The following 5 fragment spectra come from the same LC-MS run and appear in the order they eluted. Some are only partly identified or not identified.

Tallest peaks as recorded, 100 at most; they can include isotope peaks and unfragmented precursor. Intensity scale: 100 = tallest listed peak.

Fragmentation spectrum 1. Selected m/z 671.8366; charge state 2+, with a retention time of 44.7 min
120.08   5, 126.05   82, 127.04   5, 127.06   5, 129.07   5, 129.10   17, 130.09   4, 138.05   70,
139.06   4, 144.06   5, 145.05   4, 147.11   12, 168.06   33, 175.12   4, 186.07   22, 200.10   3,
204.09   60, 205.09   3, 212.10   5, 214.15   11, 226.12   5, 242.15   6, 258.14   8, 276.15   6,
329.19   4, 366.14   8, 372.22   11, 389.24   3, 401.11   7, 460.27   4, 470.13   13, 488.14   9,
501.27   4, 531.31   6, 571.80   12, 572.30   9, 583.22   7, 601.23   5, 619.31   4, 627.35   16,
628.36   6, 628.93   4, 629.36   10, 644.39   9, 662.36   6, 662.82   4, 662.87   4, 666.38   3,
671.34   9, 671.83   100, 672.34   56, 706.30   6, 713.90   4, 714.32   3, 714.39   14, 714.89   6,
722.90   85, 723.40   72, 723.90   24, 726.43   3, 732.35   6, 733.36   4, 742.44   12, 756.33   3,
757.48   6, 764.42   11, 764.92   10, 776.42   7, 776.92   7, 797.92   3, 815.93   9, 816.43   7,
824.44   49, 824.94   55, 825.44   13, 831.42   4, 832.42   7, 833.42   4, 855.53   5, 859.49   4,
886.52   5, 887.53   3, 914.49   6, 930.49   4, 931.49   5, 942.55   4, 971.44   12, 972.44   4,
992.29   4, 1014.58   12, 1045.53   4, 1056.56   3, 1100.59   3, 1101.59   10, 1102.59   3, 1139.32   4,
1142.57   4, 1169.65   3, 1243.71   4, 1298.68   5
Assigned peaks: 129.10 y1-H2O, 130.09 y1-NH3, 147.11 y1, 258.14 y2-NH3, 372.22 y3, 401.11 b3, 470.13 b4-H2O, 488.14 b4, 501.27 y4, 583.22 b5-H2O, 601.23 b5, 629.36 y5, 671.83 p^2, 672.34 p^2+i, 714.32 b6, 742.44 y6, 855.53 y7, 942.55 y8, 971.44 b8, 972.44 b8+i
Proposed sequence: C[Pyro-carbamidomethyl]EQSLLKEPQK
Chance of being right: 40%

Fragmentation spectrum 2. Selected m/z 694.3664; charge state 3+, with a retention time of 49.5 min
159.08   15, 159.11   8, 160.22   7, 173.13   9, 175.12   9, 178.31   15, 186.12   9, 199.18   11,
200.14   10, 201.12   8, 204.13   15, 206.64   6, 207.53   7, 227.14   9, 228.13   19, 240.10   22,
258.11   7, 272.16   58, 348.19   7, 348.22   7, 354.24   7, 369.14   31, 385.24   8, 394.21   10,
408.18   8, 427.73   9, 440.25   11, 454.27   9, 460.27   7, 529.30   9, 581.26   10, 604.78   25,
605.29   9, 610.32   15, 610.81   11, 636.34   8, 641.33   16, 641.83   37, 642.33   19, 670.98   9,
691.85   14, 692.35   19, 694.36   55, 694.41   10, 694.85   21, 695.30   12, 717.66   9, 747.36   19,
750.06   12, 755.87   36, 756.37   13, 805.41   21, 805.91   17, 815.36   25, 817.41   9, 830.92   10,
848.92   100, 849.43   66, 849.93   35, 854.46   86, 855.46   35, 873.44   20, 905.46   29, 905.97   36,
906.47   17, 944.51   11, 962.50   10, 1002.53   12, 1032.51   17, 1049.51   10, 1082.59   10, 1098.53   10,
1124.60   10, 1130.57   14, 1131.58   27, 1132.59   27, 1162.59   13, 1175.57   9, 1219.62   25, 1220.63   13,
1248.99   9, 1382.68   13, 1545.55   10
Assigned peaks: 159.08 b2, 186.12 y1-H2O, 204.13 y1, 272.16 b3, 385.24 b4, 454.27 b5-H2O, 610.32 y11^2, 691.85 y12^2, 692.35 y12^2+i, 747.36 y13-NH3^2, 755.87 y13^2, 756.37 y13^2+i, 805.41 y14^2, 805.91 y14^2+i, 848.92 y15^2, 849.43 y15^2+i, 849.93 y15^2+2i, 905.46 y16^2, 905.97 y16^2+i, 906.47 y16^2+2i, 944.51 y8, 1219.62 y11, 1220.63 y11+i, 1382.68 y12
Proposed sequence: SALLSVQYSSTSSDRPVVK[Carbamidomethyl]
Chance of being right: 75%

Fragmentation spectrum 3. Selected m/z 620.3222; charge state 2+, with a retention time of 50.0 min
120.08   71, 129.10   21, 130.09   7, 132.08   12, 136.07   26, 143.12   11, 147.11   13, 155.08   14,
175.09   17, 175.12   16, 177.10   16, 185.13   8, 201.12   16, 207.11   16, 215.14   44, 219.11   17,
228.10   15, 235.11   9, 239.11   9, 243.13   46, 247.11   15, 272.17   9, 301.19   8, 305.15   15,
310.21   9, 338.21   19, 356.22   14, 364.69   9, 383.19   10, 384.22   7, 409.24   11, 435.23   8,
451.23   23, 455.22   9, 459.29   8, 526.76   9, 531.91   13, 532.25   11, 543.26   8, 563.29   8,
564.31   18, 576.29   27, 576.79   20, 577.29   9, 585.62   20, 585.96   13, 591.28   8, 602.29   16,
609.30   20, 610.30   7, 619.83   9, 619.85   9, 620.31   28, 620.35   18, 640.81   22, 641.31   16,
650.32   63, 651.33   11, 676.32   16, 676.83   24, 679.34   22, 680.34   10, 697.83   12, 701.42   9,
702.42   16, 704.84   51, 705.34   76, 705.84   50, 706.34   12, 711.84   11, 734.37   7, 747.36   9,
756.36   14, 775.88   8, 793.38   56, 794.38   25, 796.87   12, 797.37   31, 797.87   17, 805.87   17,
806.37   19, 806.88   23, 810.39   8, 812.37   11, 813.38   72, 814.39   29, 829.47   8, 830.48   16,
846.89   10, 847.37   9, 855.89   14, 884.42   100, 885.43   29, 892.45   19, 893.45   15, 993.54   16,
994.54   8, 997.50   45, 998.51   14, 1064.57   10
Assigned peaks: 136.07 imm. Y, 175.12 y1, 215.14 a2, 243.13 b2, 272.17 y2, 338.21 b3-H2O, 356.22 b3, 409.24 b4-H2O, 435.23 y3, 563.29 y4, 650.32 y5, 651.33 y5+i, 813.38 y6, 814.39 y6+i, 884.42 y7, 885.43 y7+i, 997.50 y8, 998.51 y8+i
Proposed sequence: ELIAYSQYPR
Chance of being right: 99%
Modified residues: none
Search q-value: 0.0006
Source protein: Iduronate 2-sulfatase (IDS, P22304)

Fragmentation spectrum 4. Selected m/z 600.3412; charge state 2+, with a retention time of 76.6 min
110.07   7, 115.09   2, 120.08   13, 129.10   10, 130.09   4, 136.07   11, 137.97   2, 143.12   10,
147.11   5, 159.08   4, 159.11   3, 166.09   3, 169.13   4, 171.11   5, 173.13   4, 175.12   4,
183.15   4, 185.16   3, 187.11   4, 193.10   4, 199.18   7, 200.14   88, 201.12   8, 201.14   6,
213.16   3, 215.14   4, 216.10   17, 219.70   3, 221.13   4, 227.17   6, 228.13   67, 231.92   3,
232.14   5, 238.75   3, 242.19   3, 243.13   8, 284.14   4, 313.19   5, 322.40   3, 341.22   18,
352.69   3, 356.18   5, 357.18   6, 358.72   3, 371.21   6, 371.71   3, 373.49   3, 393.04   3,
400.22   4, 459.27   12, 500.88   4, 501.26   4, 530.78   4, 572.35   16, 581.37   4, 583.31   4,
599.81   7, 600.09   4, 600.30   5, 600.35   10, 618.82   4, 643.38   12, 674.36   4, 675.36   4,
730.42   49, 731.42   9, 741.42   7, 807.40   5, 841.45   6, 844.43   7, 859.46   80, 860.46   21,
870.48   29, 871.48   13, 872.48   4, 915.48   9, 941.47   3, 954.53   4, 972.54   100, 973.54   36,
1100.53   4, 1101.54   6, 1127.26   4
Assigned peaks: 143.12 internal-LG-CO, 159.08 internal-SA, 171.11 internal-LG, 175.12 y1, 199.18 internal-LI-CO, 200.14 a2, 201.14 a2+i, 215.14 internal-IE-CO, 227.17 internal-LI, 228.13 b2, 232.14 y2, 243.13 internal-IE, 341.22 b3, 459.27 y4, 572.35 y5, 643.38 y6, 730.42 y7, 731.42 y7+i, 841.45 y8-H2O, 859.46 y8, 860.46 y8+i, 954.53 y9-H2O, 972.54 y9, 973.54 y9+i
Proposed sequence: [Carbamidomethyl]-GLIESALNLGR
Chance of being right: 60%

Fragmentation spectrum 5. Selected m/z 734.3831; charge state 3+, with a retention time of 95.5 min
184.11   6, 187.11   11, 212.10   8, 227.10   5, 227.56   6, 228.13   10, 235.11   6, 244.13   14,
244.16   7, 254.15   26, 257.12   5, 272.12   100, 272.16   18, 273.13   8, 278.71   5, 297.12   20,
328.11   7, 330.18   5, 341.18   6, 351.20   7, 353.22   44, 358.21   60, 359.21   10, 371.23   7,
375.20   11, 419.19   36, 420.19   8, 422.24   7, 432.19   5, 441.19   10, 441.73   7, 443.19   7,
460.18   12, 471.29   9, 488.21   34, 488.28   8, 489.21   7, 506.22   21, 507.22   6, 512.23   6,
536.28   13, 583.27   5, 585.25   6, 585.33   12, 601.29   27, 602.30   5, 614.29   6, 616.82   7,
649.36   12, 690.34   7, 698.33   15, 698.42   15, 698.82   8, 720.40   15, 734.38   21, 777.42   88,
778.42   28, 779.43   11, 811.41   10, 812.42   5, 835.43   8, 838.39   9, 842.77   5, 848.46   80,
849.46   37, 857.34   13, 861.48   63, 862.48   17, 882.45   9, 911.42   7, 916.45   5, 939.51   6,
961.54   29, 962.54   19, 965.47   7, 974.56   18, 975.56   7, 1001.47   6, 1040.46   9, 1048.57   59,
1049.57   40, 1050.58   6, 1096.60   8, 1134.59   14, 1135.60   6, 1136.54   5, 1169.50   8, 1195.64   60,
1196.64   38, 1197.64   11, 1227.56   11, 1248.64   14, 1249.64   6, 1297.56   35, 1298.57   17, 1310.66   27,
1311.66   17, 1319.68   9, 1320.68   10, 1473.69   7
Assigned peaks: 244.13 y2-NH3, 244.16 a2, 254.15 b2-H2O, 257.12 internal-AAN, 272.16 b2, 328.11 internal-PDD, 341.18 y3-NH3, 353.22 b3-H2O, 358.21 y3, 359.21 y3+i, 371.23 b3, 441.19 internal-PDDI, 471.29 y4, 512.23 internal-PDDIA, 583.27 internal-PDDIAA, 585.33 y5, 698.33 b6, 698.42 y6, 734.38 p^3, 811.41 b7, 812.42 b7+i, 861.48 y7, 862.48 y7+i, 882.45 b8, 974.56 y8, 975.56 y8+i, 1134.59 y9, 1135.60 y9+i, 1227.56 b11, 1248.64 y10, 1249.64 y10+i
Proposed sequence: [Carbamidomethyl]-LTVPDDIAANC[Carbamidomethyl]IYLNIPNK
Chance of being right: 65%

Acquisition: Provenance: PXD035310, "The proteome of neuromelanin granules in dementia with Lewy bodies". The sample derives from Homo sapiens. Exploratory study of the proteome of neuromelanin granules and the surrounding substantia nigra tissue, isolated by laser microdissection from post-mortem brains of dementia with Lewy bodies cases and healthy controls. Global label-free data-dependent proteomics was validated by targeted parallel reaction monitoring. The sample was digested using trypsin. The instrument was Orbitrap Fusion Lumos, and the fragmentation method was HCD.